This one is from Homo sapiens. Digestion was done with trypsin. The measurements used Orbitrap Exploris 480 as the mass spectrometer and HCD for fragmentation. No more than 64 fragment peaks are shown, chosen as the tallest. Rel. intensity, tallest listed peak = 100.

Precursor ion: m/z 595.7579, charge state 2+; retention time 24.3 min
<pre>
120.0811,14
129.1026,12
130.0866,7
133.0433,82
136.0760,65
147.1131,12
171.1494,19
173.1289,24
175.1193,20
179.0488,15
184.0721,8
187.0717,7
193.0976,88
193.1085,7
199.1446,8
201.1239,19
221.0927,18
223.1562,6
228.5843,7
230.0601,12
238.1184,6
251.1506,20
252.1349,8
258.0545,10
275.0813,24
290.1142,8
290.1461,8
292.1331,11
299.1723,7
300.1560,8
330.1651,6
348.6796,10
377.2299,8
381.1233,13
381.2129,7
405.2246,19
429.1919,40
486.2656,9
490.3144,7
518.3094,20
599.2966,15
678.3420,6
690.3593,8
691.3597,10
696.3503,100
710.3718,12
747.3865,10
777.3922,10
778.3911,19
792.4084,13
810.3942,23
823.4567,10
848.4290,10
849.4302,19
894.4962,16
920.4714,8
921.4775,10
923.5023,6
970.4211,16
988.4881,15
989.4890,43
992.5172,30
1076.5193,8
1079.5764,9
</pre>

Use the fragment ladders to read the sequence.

The precursor's neutral mass is 1189.501 Da, given m/z 595.7579 and charge 2+.

y series, reading in from the C-terminus, initial value water plus a proton (19.018):
y1 179.0488: +160.0310 = C(+57.02)
y2 292.1331: +113.0843 = L/I
y3 429.1919: +137.0588 = H
y5 599.2966: +170.1047 = tentatively A + V, or G + L/I, order unknown
y6 696.3503: +97.0537 = P
y7 810.3942: +114.0439 = N
y8 970.4211: +160.0269 = C(+57.02)
Remainder from the last y ion to MH+: 220.09 = tentatively G + Y, order unknown

Here is the b series, read from the N-terminus and starting from a proton (1.007):
b2 221.0927: +220.0854 = tentatively G + Y, order unknown
b3 381.1233: +160.0306 = C(+57.02)

That gives (220.0854 Da)C(cam)NP(170.1047 Da)HLC(cam); these steps do not settle the rest. Any L could be I.

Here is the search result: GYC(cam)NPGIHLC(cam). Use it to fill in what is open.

- GY: calculated 220.085, observed 220.0854
- GI: calculated 170.106, observed 170.1047
Total: 1189.501 Da calculated, 1189.501 Da from the precursor.

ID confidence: 99%
Fragment assignments: 179.0488 y(1); 292.1331 y(2); 429.1919 y(3); 599.2966 y(5); 300.1560 y(5)(2+); 696.3503 y(6); 348.6796 y(6)(2+); 810.3942 y(7); 970.4211 y(8); 221.0927 b(2); 381.1233 b(3); 193.0976 a(2); 405.2246 internal PGIH; 518.3094 internal PGIHL; 133.0433 imm. C(cam); 136.0760 imm. Y